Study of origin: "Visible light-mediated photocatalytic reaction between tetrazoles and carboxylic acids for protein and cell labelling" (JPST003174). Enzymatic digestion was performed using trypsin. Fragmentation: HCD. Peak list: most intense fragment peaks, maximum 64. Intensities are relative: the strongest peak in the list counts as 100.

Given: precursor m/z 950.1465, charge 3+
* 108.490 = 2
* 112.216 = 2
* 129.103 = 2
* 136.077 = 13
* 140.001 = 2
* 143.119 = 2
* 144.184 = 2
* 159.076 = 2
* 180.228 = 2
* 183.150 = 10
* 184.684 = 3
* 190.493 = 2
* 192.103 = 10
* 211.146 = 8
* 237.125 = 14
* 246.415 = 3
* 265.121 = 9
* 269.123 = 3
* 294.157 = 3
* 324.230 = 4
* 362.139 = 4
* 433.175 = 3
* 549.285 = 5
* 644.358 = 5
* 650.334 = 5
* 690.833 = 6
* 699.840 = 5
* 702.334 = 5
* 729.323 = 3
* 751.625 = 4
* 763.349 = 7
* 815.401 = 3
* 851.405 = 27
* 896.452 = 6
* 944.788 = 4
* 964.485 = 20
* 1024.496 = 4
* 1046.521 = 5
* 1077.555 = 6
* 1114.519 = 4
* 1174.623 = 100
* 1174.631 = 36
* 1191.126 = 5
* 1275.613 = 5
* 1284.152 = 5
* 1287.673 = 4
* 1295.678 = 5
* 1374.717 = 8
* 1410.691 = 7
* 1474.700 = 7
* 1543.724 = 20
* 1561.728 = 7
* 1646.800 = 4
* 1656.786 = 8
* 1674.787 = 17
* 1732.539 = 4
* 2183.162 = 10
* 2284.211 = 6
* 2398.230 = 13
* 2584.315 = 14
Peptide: YTN[+0.9840]ANTPDRLQQASLPLLSNTNC[+57.0215]KK, 0.55; alternatively YTNAN[+0.9840]TPDRLQQASLPLLSNTNC[+57.0215]KK, 0.40
Neutral mass: 2847.418 Da
Fragment matches under the best match: 549.29 y4, 650.33 y5, 851.41 y7, 964.49 y8, 1077.56 y9, 1174.62 y10, 644.36 y11^2, 1374.72 y12, 2183.16 y19, 2284.21 y20, 2398.23 y21, 2584.32 y23, 265.12 b2, 1275.61 b11, 702.33 b12^2, 1474.70 b13, 1561.73 b14, 1674.79 b15, 129.10 y1-H2O, 1191.13 y21-NH3^2, 1284.15 y23-NH3^2, 362.14 b3-H2O, 433.18 b4-H2O, 729.32 b13-NH3^2, 1543.72 b14-H2O, 1656.79 b15-H2O, 237.13 a2, 159.08 int(AS), 183.15 int(LP-CO), 211.15 int(LP), 324.23 int(LPL), 136.08 Imm-Y